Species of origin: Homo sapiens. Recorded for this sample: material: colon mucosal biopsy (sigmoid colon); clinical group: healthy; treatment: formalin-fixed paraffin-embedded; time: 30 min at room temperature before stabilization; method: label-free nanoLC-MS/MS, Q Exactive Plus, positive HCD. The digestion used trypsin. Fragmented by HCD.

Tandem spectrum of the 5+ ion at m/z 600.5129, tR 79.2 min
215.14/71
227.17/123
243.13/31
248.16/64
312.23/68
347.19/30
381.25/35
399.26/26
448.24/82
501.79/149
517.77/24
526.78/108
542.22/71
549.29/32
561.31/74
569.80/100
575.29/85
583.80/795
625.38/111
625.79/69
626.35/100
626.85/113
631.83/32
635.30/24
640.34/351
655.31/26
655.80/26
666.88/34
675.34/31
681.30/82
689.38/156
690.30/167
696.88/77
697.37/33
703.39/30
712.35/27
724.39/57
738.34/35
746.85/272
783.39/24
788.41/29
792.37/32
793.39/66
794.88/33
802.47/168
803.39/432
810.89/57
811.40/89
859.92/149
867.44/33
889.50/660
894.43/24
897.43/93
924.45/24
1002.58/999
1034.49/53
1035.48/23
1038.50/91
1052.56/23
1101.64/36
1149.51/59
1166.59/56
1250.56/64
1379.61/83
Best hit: KFVIHPESNNLIIIETDHNAYTEATK selected as M+1
Confidence: 0.90
Elemental formula: C134H209N35O43 | Calculated mass: 2996.5244 Da | Intensity explained: 52% | From protein: Splicing factor 3B subunit 3 (SF3B3, Q15393) | Measured neutral mass: 2997.528 Da (M+1 peak) | Order taken from the database: K1-H5, P6-N9, E23-A24, T25-K26
Annotation:
215.14: int. IE-CO
227.17: int. LI
243.13: int. IE
248.16: y2
448.24: y4
517.77: b9-H2O^2+
526.78: b9^2+
542.22: int. PESNN
549.29: y5
575.29: b10-NH3^2+
583.80: b10^2+
625.38: b5
625.79: y11^2+
631.83: b11-NH3^2+
640.34: b11^2+
681.30: y12-H2O^2+
690.30: y12^2+
696.88: b12^2+
712.35: y6
738.34: y13-NH3^2+
746.85: y13^2+
783.39: y7
794.88: y14-NH3^2+
803.39: y14^2+
859.92: y15^2+
897.43: y8
1034.49: y9
1052.56: b9
1149.51: y10
1166.59: b10
1250.56: y11
1379.61: y12